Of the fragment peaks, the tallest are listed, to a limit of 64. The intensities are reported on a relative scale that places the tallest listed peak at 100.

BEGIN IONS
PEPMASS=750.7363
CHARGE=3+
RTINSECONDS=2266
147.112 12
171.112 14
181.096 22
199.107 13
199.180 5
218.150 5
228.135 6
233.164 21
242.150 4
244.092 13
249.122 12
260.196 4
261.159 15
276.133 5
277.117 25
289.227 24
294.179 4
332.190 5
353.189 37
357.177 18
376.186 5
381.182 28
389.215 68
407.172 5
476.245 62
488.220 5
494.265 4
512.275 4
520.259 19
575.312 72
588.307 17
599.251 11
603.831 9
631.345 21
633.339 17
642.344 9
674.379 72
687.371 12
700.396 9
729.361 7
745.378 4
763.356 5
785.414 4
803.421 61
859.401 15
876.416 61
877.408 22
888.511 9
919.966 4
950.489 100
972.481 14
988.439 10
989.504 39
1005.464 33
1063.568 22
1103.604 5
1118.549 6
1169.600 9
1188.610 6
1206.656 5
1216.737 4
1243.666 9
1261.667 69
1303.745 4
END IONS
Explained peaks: 147.112 y1, 218.150 y2, 332.190 y3, 476.245 y5, 575.312 y6, 674.379 y7, 803.421 y8, 950.489 y9, 1063.568 y10, 1261.667 y12, 631.345 y12(2+), 261.159 b2, 389.215 b3, 520.259 b4, 633.339 b5, 876.416 b7, 989.504 b8, 785.414 y8-H2O, 1243.666 y12-H2O, 729.361 b6-H2O, 859.401 b7-NH3, 972.481 b8-NH3, 1169.600 b10-H2O, 233.164 a2, 171.112 int PT-CO, 181.096 int PT-H2O, 199.107 int PT, 228.135 int IN, 244.092 int NE, 249.122 int FE-CO, 276.133 int FQ, 277.117 int FE, 357.177 int INE, 376.186 int FEV, 407.172 int FQM, 687.371 int PTIFEV
What it could be:
1) LFQMINELPTIFEVVSGNAK (prob. 0.99)
Modifications: none
Formula: C103H164N24O30S
Precursor error: +4.7 ppm
Share of listed intensity explained: 76%
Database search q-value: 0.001
Residues whose order the peaks leave open: L1-F2, N6-E7, P9-T10, S16-G17

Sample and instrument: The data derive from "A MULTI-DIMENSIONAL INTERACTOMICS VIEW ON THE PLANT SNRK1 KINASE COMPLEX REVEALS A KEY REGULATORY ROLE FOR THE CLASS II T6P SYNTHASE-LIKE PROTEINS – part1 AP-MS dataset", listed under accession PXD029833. This sample is of Arabidopsis thaliana origin. Protease: trypsin.